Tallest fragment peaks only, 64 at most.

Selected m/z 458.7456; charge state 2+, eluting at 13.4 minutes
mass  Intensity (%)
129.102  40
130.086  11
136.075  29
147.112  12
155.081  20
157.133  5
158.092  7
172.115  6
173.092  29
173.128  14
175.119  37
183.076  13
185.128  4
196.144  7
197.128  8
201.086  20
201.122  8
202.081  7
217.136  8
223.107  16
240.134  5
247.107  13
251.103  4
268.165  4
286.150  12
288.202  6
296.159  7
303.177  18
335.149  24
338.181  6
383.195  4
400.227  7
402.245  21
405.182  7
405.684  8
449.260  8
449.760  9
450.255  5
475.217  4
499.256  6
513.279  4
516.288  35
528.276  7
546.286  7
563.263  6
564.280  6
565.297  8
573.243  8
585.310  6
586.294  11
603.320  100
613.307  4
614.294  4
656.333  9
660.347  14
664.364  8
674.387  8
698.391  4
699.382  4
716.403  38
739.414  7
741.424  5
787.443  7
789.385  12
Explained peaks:
175.12  y1 +R
303.18  y2 +Q
402.25  y3 +V
516.29  y4 +N
603.32  y5 +S
716.40  y6 +L
787.44  y7 +A
201.09  b2 +EA
158.09  y1-NH3
286.15  y2-NH3
499.26  y4-NH3
585.31  y5-H2O
586.29  y5-NH3
698.39  y6-H2O
699.38  y6-NH3
183.08  b2-H2O
296.16  b3-H2O
383.20  b4-H2O
173.09  a2
157.13  internal AL-CO
173.13  internal LS-CO
185.13  internal AL
201.12  internal LS
202.08  internal SN
Candidates, best first: {"EALSNVQR": "99%"}
Monoisotopic mass: 915.4774 Da
Error: -0.8 ppm
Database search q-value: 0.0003
Protein: Centriolar satellite-associated tubulin polyglutamylase complex regulator 1 (CSTPP1, Q9H6J7)
Residues: 225-232
Observed mass: 915.477 Da

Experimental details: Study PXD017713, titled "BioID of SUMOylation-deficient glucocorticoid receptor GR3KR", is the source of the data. The sample under study is from Homo sapiens. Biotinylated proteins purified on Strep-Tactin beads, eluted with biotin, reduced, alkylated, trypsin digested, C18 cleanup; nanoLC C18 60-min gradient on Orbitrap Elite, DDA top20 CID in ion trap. Sample details: strain: Flp-In 293 T-REx; material: cells; genotype: BirA*-GR3KR SUMOylation-deficient glucocorticoid receptor (K277,293,703R), tetracycline-inducible; treatment: dexamethasone; time: 6 h; extract: Strep-Tactin biotin pull-down. Digestion enzyme: trypsin. Run on LTQ Orbitrap Elite, fragmented with HCD.